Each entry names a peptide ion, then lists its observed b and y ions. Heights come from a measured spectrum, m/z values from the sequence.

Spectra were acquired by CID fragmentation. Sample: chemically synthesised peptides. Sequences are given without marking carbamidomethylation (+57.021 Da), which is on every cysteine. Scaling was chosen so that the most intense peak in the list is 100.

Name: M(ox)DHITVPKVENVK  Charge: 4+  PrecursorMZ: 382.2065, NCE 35
147.11(2%) = y1;
180.62(1%) = y3^2;
200.57(1%) = b3^2;
239.48(1%) = y6^3;
245.14(1%) = y4^2;
246.18(1%) = y2;
257.11(1%) = b4^2;
263.07(1%) = b2;
271.83(14%) = y7^3;
294.67(10%) = y5^2;
304.86(2%) = y8^3;
307.63(2%) = b5^2;
313.50(2%) = b8^3;
338.54(2%) = y9^3;
346.52(3%) = b9^3;
357.17(4%) = b6^2;
360.22(5%) = y3;
376.23(13%) = y10^3;
389.53(1%) = b10^3;
400.13(6%) = b3;
405.69(1%) = b7^2;
407.25(100%) = y7^2;
421.92(5%) = y11^3;
456.78(24%) = y8^2;
460.26(28%) = y12^3;
460.57(28%) = b12^3;
489.27(3%) = y4;
507.30(35%) = y9^2;
513.21(3%) = b4;
519.28(1%) = b9^2;
563.85(3%) = y10^2;
583.80(1%) = b10^2;
588.34(5%) = y5;
614.26(3%) = b5;
632.37(2%) = y11^2;
640.82(3%) = b11^2;
713.33(2%) = b6;
716.43(1%) = y6;
810.38(1%) = b7;
813.48(1%) = y7

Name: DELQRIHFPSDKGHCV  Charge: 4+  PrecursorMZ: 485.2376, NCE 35
200.77(2%) = y5^3;
208.09(1%) = y3^2;
239.11(1%) = y6^3;
245.08(13%) = b2;
268.12(2%) = y7^3;
278.12(7%) = y2;
298.16(1%) = b7^3;
300.47(5%) = y8^3;
300.65(5%) = y5^2;
321.66(1%) = b5^2;
347.18(1%) = b8^3;
349.50(1%) = y9^3;
358.16(2%) = b3;
358.16(2%) = y6^2;
378.21(5%) = b6^2;
395.18(2%) = y10^3;
401.68(3%) = y7^2;
408.54(2%) = b10^3;
415.18(2%) = y3;
432.88(11%) = y11^3;
446.74(23%) = b7^2;
446.89(23%) = b11^3;
450.21(18%) = y8^2;
472.20(8%) = y4;
508.59(1%) = b13^3;
520.27(21%) = b8^2;
523.74(14%) = y9^2;
527.60(28%) = y13^3;
554.28(42%) = b14^3;
565.29(100%) = y14^3;
568.80(2%) = b9^2;
592.27(7%) = y10^2;
600.29(3%) = y5;
607.62(16%) = b15^3;
608.31(21%) = y15^3;
612.31(13%) = b10^2;
642.32(3%) = b5;
648.81(4%) = y11^2;
669.83(11%) = b11^2;
715.32(1%) = y6;
733.87(1%) = b12^2;
755.40(5%) = b6;
762.38(1%) = b13^2;
802.35(2%) = y7;
830.91(2%) = b14^2;
847.43(1%) = y14^2;
892.46(2%) = b7;
899.40(8%) = y8;
910.93(1%) = b15^2;
911.95(1%) = y15^2;
1039.53(2%) = b8;
1046.47(1%) = y9;
1338.64(1%) = b11

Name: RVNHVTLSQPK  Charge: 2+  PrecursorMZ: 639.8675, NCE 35
244.17(30%) = y2;
256.18(1%) = b2;
303.68(2%) = b5^2;
337.20(1%) = y6^2;
354.20(8%) = b6^2;
370.22(1%) = b3;
372.22(2%) = y3;
410.74(4%) = b7^2;
455.26(2%) = y8^2;
459.26(11%) = y4;
507.28(6%) = b4;
512.28(1%) = y9^2;
518.29(12%) = b9^2;
561.82(4%) = y10^2;
566.81(14%) = b10^2;
572.34(8%) = y5;
606.35(18%) = b5;
673.39(10%) = y6;
707.39(9%) = b6;
772.46(2%) = y7;
820.48(15%) = b7;
907.51(11%) = b8;
909.52(8%) = y8;
1023.56(1%) = y9;
1035.57(100%) = b9;
1122.63(1%) = y10;
1132.62(4%) = b10

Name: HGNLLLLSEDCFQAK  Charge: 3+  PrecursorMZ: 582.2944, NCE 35
195.09(2%) = b2;
211.61(4%) = b4^2;
218.15(21%) = y2;
247.14(3%) = y4^2;
268.15(4%) = b5^2;
309.13(2%) = b3;
324.70(8%) = b6^2;
327.16(8%) = y5^2;
346.21(16%) = y3;
381.24(66%) = b7^2;
384.67(5%) = y6^2;
422.21(13%) = b4;
424.75(38%) = b8^2;
449.19(13%) = y7^2;
489.27(32%) = b9^2;
492.71(31%) = y8^2;
493.28(35%) = y4;
535.30(41%) = b5;
549.25(37%) = y9^2;
605.79(11%) = y10^2;
626.80(11%) = b11^2;
648.38(71%) = b6;
653.31(20%) = y5;
662.33(5%) = y11^2;
700.34(34%) = b12^2;
761.47(50%) = b7;
764.37(100%) = b13^2;
768.33(58%) = y6;
775.90(4%) = y13^2;
799.89(63%) = b14^2;
804.41(3%) = y14^2;
848.50(11%) = b8;
897.38(25%) = y7;
977.54(4%) = b9;
984.41(34%) = y8;
1092.57(1%) = b10;
1097.49(3%) = y9;
1210.58(1%) = y10;
1252.60(1%) = b11

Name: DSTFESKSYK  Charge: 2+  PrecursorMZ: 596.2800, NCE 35
203.07(2%) = b2;
304.11(1%) = b3;
310.18(6%) = y2;
371.19(1%) = y6^2;
397.21(24%) = y3;
398.18(4%) = b7^2;
444.73(16%) = y7^2;
451.18(3%) = b4;
495.25(43%) = y8^2;
523.23(6%) = b9^2;
525.30(9%) = y4;
538.77(100%) = y9^2;
580.22(7%) = b5;
612.34(32%) = y5;
667.26(4%) = b6;
741.38(37%) = y6;
795.35(2%) = b7;
882.38(6%) = b8;
888.45(37%) = y7;
989.49(12%) = y8;
1045.45(15%) = b9;
1076.53(1%) = y9

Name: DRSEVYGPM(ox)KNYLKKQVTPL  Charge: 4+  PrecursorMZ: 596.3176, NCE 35
229.15(100%) = y2;
271.84(2%) = y7^3;
272.14(2%) = b2;
294.14(1%) = b5^2;
309.54(1%) = y8^3;
330.20(9%) = y3;
343.22(1%) = y6^2;
359.17(1%) = b3;
363.89(1%) = y9^3;
375.67(3%) = b6^2;
393.85(1%) = b10^3;
401.91(1%) = y10^3;
404.19(6%) = b7^2;
407.26(3%) = y7^2;
429.27(2%) = y4;
431.87(1%) = b11^3;
452.71(2%) = b8^2;
463.81(2%) = y8^2;
486.22(4%) = b12^3;
488.21(26%) = b4;
493.62(2%) = y12^3;
523.92(13%) = b13^3;
525.97(26%) = y13^3;
526.23(26%) = b9^2;
545.34(45%) = y9^2;
557.33(13%) = y5;
566.62(3%) = b14^3;
587.28(50%) = b5;
590.28(1%) = b10^2;
599.33(1%) = y15^3;
602.36(1%) = y10^2;
609.31(4%) = b15^3;
632.35(15%) = y16^3;
647.30(30%) = b11^2;
652.00(6%) = b16^3;
666.41(6%) = y11^2;
685.02(61%) = b17^3;
685.42(61%) = y6;
704.38(22%) = y18^3;
718.71(9%) = b18^3;
728.83(36%) = b12^2;
739.92(4%) = y12^2;
750.34(35%) = b6;
785.37(22%) = b13^2;
788.45(38%) = y13^2;
807.36(25%) = b7;
813.52(10%) = y7;
816.96(37%) = y14^2;
849.42(11%) = b14^2;
898.49(12%) = y15^2;
904.42(2%) = b8;
913.47(3%) = b15^2;
926.60(1%) = y8;
977.50(1%) = b16^2;
1012.55(1%) = y17^2;
1027.03(1%) = b17^2;
1051.45(6%) = b9;
1077.55(1%) = b18^2;
1089.67(1%) = y9;
1179.55(2%) = b10;
1293.59(1%) = b11;
1456.65(1%) = b12;
1569.74(1%) = b13

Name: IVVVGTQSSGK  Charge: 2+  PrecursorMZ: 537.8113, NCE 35
204.13(2%) = y2;
213.16(40%) = b2;
291.17(4%) = y3;
304.16(1%) = y6^2;
312.23(36%) = b3;
332.67(1%) = y7^2;
378.20(7%) = y4;
382.20(1%) = y8^2;
411.30(28%) = b4;
431.74(30%) = y9^2;
468.32(8%) = b5;
481.27(1%) = y10^2;
506.26(5%) = y5;
569.37(2%) = b6;
607.30(14%) = y6;
664.33(84%) = y7;
697.42(4%) = b7;
763.39(58%) = y8;
784.46(4%) = b8;
862.46(100%) = y9;
871.49(3%) = b9;
928.51(2%) = b10;
961.53(2%) = y10

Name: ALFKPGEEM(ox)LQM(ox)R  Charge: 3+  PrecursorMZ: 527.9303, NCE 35
175.12(1%) = y1;
185.13(6%) = b2;
225.61(1%) = y3^2;
282.15(1%) = y4^2;
322.15(2%) = y2;
332.20(1%) = b3;
355.67(3%) = y5^2;
372.21(1%) = b7^2;
420.19(2%) = y6^2;
436.73(1%) = b8^2;
450.21(6%) = y3;
460.29(1%) = b4;
484.71(1%) = y7^2;
510.25(7%) = b9^2;
513.22(1%) = y8^2;
557.34(1%) = b5;
561.75(7%) = y9^2;
563.30(5%) = y4;
566.79(2%) = b10^2;
614.37(1%) = b6;
625.80(7%) = y10^2;
630.82(1%) = b11^2;
699.33(100%) = y11^2;
704.34(1%) = b12^2;
710.33(1%) = y5;
743.41(1%) = b7;
755.87(1%) = y12^2;
839.38(1%) = y6;
872.45(2%) = b8;
1019.49(1%) = b9;
1122.49(1%) = y9;
1132.57(1%) = b10

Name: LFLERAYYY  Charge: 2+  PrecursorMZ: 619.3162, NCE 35
182.08(10%) = y1;
261.16(19%) = b2;
330.20(1%) = b5^2;
345.14(61%) = y2;
368.18(1%) = y5^2;
374.24(4%) = b3;
432.70(1%) = y6^2;
447.25(4%) = b7^2;
489.24(8%) = y7^2;
503.29(3%) = b4;
508.21(7%) = y3;
528.78(52%) = b8^2;
562.77(3%) = y8^2;
579.24(4%) = y4;
659.39(12%) = b5;
730.42(19%) = b6;
735.35(9%) = y5;
864.39(18%) = y6;
893.49(100%) = b7;
977.47(58%) = y7;
1056.55(71%) = b8;
1124.54(3%) = y8

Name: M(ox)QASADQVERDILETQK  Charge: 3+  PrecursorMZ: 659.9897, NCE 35
188.61(1%) = y3^2;
253.13(1%) = y4^2;
275.17(1%) = y2;
276.10(5%) = b2;
309.68(1%) = y5^2;
347.14(5%) = b3;
366.22(1%) = y6^2;
376.22(3%) = y3;
434.17(1%) = b4;
501.78(2%) = y8^2;
505.21(2%) = b5;
505.26(2%) = y4;
566.30(3%) = y9^2;
566.76(3%) = b10^2;
615.84(3%) = y10^2;
618.35(7%) = y5;
620.23(3%) = b6;
624.27(5%) = b11^2;
679.87(12%) = y11^2;
680.81(1%) = b12^2;
731.43(2%) = y6;
737.35(12%) = b13^2;
737.38(12%) = y12^2;
748.29(1%) = b7;
772.90(14%) = y13^2;
801.88(2%) = b14^2;
816.42(60%) = y14^2;
846.46(1%) = y7;
847.36(1%) = b8;
851.93(100%) = y15^2;
852.40(100%) = b15^2;
915.96(6%) = y16^2;
916.43(6%) = b16^2;
976.40(1%) = b9;
1002.56(1%) = y8;
1131.60(1%) = y9;
1132.51(1%) = b10;
1230.67(1%) = y10;
1247.53(1%) = b11;
1358.73(1%) = y11;
1360.62(1%) = b12;
1473.70(1%) = b13;
1473.75(1%) = y12;
1602.74(1%) = b14

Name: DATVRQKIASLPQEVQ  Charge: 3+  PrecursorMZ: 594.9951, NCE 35
187.07(1%) = b2;
246.14(1%) = y2;
272.15(1%) = b5^2;
288.12(1%) = b3;
336.18(1%) = b6^2;
375.19(1%) = y3;
387.19(1%) = b4;
400.22(2%) = b7^2;
456.77(1%) = b8^2;
492.29(9%) = b9^2;
503.25(1%) = y4;
535.80(4%) = b10^2;
543.29(3%) = b5;
556.82(6%) = y10^2;
600.30(2%) = y5;
620.85(2%) = y11^2;
640.87(3%) = b12^2;
671.35(3%) = b6;
704.90(15%) = b13^2;
713.38(2%) = y6;
748.43(2%) = y13^2;
769.42(63%) = b14^2;
798.96(4%) = y14^2;
799.44(4%) = b7;
800.41(2%) = y7;
818.95(100%) = b15^2;
834.48(2%) = y15^2;
871.45(2%) = y8;
912.53(1%) = b8;
983.56(2%) = b9;
984.54(3%) = y9;
1070.60(1%) = b10;
1112.63(1%) = y10

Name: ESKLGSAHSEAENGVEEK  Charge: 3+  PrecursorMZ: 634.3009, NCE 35
217.08(2%) = b2;
258.14(14%) = b5^2;
276.16(19%) = y2;
281.15(1%) = y5^2;
301.66(1%) = b6^2;
337.18(1%) = b7^2;
338.17(1%) = y6^2;
345.18(1%) = b3;
402.69(1%) = y7^2;
405.20(19%) = y3;
405.71(19%) = b8^2;
438.21(2%) = y8^2;
449.22(7%) = b9^2;
458.26(6%) = b4;
502.73(1%) = y9^2;
513.75(3%) = b10^2;
515.28(1%) = b5;
546.25(8%) = y10^2;
549.26(5%) = b11^2;
561.29(13%) = y5;
602.31(4%) = b6;
613.79(10%) = b12^2;
614.78(24%) = y11^2;
650.29(5%) = y12^2;
670.81(4%) = b13^2;
673.35(2%) = b7;
675.33(22%) = y6;
693.81(8%) = y13^2;
699.32(1%) = b14^2;
722.32(100%) = y14^2;
778.86(70%) = y15^2;
804.37(71%) = y7;
810.41(4%) = b8;
813.37(20%) = b16^2;
842.91(8%) = y16^2;
875.41(44%) = y8;
877.90(10%) = b17^2;
1004.45(18%) = y9;
1026.49(1%) = b10;
1091.49(36%) = y10;
1097.52(1%) = b11;
1226.56(1%) = b12;
1228.54(1%) = y11

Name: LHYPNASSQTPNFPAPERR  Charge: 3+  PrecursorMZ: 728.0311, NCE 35
251.15(10%) = b2;
256.14(1%) = b4^2;
279.16(1%) = y4^2;
313.16(1%) = b5^2;
331.22(1%) = y2;
363.21(1%) = y6^2;
392.19(1%) = b7^2;
414.21(17%) = b3;
436.74(1%) = y7^2;
460.26(1%) = y3;
499.74(1%) = b9^2;
511.27(1%) = b4;
542.29(2%) = y9^2;
550.26(1%) = b10^2;
557.32(1%) = y4;
592.81(1%) = y10^2;
598.79(1%) = b11^2;
625.31(1%) = b5;
628.35(1%) = y5;
656.84(2%) = y11^2;
696.35(9%) = b6;
700.36(8%) = y12^2;
743.87(2%) = y13^2;
779.39(1%) = y14^2;
783.38(1%) = b7;
813.39(1%) = b15^2;
836.41(3%) = y15^2;
870.41(1%) = b8;
884.94(100%) = y16^2;
926.44(1%) = b17^2;
966.47(94%) = y17^2;
986.52(1%) = y8;
998.47(1%) = b9;
1004.49(1%) = b18^2;
1035.00(1%) = y18^2;
1083.57(1%) = y9;
1099.52(1%) = b10;
1184.62(1%) = y10;
1196.57(1%) = b11;
1310.61(1%) = b12;
1312.68(1%) = y11;
1399.71(1%) = y12;
1457.68(1%) = b13;
1625.77(1%) = b15;
1851.87(1%) = b17

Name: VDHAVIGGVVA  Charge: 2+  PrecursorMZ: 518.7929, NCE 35
189.12(9%) = y2;
215.10(1%) = b2;
288.19(1%) = y3;
318.18(1%) = b6^2;
345.21(1%) = y4;
346.69(1%) = b7^2;
352.16(1%) = b3;
375.20(1%) = b8^2;
402.23(4%) = y5;
423.20(2%) = b4;
424.73(28%) = b9^2;
474.27(100%) = b10^2;
522.27(1%) = b5;
614.39(1%) = y7;
635.35(9%) = b6;
685.42(1%) = y8;
692.37(2%) = b7;
749.39(2%) = b8;
822.48(1%) = y9;
848.46(61%) = b9;
937.51(1%) = y10;
947.53(1%) = b10